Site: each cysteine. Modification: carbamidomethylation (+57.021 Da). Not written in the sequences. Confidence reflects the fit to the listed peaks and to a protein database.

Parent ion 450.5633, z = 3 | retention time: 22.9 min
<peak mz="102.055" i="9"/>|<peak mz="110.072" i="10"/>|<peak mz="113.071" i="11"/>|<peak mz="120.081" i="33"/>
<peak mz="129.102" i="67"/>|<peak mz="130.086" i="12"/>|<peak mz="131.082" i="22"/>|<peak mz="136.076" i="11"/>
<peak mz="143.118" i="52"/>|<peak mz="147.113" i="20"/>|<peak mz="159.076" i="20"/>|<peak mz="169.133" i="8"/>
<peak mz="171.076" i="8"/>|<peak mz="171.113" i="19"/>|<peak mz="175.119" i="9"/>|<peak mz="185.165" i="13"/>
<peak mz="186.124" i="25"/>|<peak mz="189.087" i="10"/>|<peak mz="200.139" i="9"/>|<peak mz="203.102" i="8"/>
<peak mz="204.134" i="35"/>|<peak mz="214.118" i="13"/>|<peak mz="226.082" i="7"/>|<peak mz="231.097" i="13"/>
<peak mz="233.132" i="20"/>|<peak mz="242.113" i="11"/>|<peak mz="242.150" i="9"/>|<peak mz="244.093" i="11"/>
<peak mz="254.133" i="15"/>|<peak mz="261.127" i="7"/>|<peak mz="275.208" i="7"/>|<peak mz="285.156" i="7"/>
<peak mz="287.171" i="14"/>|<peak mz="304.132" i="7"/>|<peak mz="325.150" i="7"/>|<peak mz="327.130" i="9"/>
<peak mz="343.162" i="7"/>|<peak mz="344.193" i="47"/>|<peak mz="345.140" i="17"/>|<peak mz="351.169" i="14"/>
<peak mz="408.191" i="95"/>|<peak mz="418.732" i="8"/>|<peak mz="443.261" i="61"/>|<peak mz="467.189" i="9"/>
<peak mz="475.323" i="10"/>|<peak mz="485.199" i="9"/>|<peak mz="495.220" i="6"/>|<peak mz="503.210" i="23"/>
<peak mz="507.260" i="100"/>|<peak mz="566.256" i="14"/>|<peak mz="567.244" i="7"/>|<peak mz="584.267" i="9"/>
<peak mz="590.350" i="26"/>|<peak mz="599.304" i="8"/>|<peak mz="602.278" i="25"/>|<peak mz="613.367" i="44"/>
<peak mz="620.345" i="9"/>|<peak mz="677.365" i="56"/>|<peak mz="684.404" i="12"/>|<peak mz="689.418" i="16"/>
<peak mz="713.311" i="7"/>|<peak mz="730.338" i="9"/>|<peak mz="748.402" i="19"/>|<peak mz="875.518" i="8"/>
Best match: ASTENVAGIVGM[+15.9949]GK (firm, 99%)
PTMs: oxidation on M12
Molecular formula: C55H96N16O21S
Matched intensity: 80%
Bond coverage: 10 of 13
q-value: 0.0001
Taxon: Acetivibrio thermocellus
Neutral mass: 1348.668 Da
Order not fixed by the main ion series: A1-S2, T3-N5
Peak annotations:
102.055	imm. E
129.102	y1-H2O
130.086	y1-NH3
131.082	a2
143.118	internal VA-CO
147.113	y1
159.076	b2
171.076	internal ST-H2O
171.113	internal VA
186.124	y2-H2O
189.087	internal ST
203.102	internal TE-CO
204.134	y2
214.118	internal NV
226.082	internal EN-H2O
231.097	internal TE
242.113	b3-H2O
242.150	internal AGI
244.093	internal EN
254.133	y5^2
285.156	internal NVA
287.171	y3-CH4SO
304.132	internal VGM[+15.9949]
325.150	internal ENV-H2O
327.130	internal TEN-H2O
343.162	internal ENV
344.193	y4-CH4SO
345.140	internal TEN
351.169	y3
408.191	y4
443.261	y5-CH4SO
485.199	b5-H2O
503.210	b5
507.260	y5
584.267	b6-H2O
602.278	b6
613.367	y7-CH4SO
620.345	y6
677.365	y7
684.404	y8-CH4SO
713.311	b8-NH3
730.338	b8
748.402	y8

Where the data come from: Sample details: organism: SEM1b microbial consortium (Ruminiclostridium thermocellum, Coprothermobacter proteolyticus, Methanothermobacter thermautotrophicus and others); material: cells from culture; medium: spruce cellulose medium; time: 23 h. Digested with trypsin. Spectra were acquired by HCD fragmentation; the instrument was Q Exactive.